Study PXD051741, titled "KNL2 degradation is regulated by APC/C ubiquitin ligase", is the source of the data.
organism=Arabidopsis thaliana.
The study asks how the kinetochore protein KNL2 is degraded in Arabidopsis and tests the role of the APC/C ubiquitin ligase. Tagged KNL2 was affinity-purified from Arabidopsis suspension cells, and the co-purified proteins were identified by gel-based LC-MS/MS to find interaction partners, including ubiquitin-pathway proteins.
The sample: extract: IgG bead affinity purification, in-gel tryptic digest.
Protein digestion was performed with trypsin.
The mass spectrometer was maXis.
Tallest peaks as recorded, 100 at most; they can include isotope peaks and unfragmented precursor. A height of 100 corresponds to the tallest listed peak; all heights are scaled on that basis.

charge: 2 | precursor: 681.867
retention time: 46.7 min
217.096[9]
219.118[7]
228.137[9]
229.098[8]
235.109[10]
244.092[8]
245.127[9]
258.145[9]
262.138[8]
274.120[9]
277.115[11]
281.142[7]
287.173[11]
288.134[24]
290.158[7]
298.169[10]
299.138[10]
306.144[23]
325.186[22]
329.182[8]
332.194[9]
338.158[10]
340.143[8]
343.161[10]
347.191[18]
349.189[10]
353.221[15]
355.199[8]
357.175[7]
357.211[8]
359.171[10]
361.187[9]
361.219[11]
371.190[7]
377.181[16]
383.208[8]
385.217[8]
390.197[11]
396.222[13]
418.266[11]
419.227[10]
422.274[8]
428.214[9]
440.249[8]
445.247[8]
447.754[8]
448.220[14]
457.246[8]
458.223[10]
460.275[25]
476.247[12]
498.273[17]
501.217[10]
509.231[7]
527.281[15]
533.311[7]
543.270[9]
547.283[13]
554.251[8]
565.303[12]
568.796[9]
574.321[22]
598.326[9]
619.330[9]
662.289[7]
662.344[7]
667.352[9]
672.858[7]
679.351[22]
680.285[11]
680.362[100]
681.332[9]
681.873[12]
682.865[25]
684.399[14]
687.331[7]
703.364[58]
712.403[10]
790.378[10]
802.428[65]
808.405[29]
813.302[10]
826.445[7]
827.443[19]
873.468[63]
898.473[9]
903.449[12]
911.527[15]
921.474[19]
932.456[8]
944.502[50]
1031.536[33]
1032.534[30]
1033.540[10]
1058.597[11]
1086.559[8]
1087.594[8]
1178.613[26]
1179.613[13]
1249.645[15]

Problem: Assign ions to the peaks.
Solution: 802.428 = y(7), 873.468 = y(8), 703.364 = y(6), 944.502 = y(9), 1031.536 = y(10), 1032.534 = y(10)+i, 1178.613 = y(11), 460.275 = y(4), 288.134 = internal AFS-H2O, 306.144 = internal AFS, 574.321 = y(5), 347.191 = y(3), 377.181 = internal AFSA, 1249.645 = y(12), 1179.613 = y(11)+i, 903.449 = b(9), 419.227 = b(4), 1033.540 = y(10)+2i, 343.161 = internal VEN, 258.145 = y(2)-H2O, 428.214 = internal ENLA, 332.194 = b(3), 329.182 = y(3)-H2O, 1087.594 = b(11), 672.858 = precursor-H2O²⁺, 357.175 = internal ENL, 371.190 = internal AAVE

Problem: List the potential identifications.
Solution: IAFSAAVENLAEK (very strong, 99%)

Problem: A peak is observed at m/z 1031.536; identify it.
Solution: m/z: 1031.536 | Ion: y(10) | Description: the last 10 residues (SAAVENLAEK), charge 1+

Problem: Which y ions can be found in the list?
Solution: y3, y4, y5, y6, y7, y8, y9, y10, y11 and y12.